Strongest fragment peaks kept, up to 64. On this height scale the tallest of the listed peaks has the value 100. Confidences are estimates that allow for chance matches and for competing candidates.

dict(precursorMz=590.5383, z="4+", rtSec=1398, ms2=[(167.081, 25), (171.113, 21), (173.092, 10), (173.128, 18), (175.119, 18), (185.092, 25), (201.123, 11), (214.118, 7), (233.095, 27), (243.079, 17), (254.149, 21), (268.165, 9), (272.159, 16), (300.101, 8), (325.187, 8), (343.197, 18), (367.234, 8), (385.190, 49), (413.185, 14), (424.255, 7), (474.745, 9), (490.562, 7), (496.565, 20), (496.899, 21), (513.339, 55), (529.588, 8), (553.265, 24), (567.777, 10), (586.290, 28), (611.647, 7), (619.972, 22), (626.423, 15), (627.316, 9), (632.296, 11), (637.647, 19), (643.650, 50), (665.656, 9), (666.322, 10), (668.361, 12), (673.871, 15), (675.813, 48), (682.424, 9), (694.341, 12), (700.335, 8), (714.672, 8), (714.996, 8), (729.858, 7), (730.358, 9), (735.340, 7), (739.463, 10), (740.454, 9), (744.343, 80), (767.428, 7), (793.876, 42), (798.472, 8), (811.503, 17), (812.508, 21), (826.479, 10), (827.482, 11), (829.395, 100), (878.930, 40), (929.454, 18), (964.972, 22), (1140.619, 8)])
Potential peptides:
1) EMGIATVAVHSEADRNSMWVR: 99%
Calculated monoisotopic mass: 2358.1209 Da
Source protein: Biotin carboxylase (CCNA_01961, A0A0H3CAS3)
Location: 23-43
Protein's organism: Caulobacter vibrioides
Assigned peaks: y1 175.12; y7(2+) 474.75; y9(2+) 567.78; y10(2+) 632.30; y11(2+) 675.81; y12(2+) 744.34; y12(3+) 496.57; y13(2+) 793.88; y13(3+) 529.59; y14(2+) 829.40; y14(3+) 553.27; y15(2+) 878.93; y15(3+) 586.29; y16(2+) 929.45; y16(3+) 619.97; y17(2+) 964.97; y17(3+) 643.65; y12-H2O(2+) 735.34; b2-H2O 243.08; b3-H2O 300.10; b4-H2O 413.19; a2 233.10; AT internal 173.09; TV-CO internal 173.13; TV internal 201.12; ATV-H2O internal 254.15; ATV internal 272.16; GIAT internal 343.20; y12(3+)+i 496.90
Apparently also in the isolation window: VALRELGSQGQIPGLVK/3 at m/z 589.02, with b2 171.11; y5 513.34; y6 626.42; b6 682.42; y8 811.50; b8 826.48

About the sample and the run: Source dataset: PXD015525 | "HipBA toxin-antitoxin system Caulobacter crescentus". The sample was sourced from Caulobacter vibrioides NA1000. Recorded for this sample: strain: NA1000; material: cells; genotype: wild type; time: exponential phase; medium: PYE; extract: SCX fraction, IMAC phosphopeptide enrichment. Peptides were generated by digestion with trypsin. The mass spectrometer used was Q Exactive, with HCD as the fragmentation method.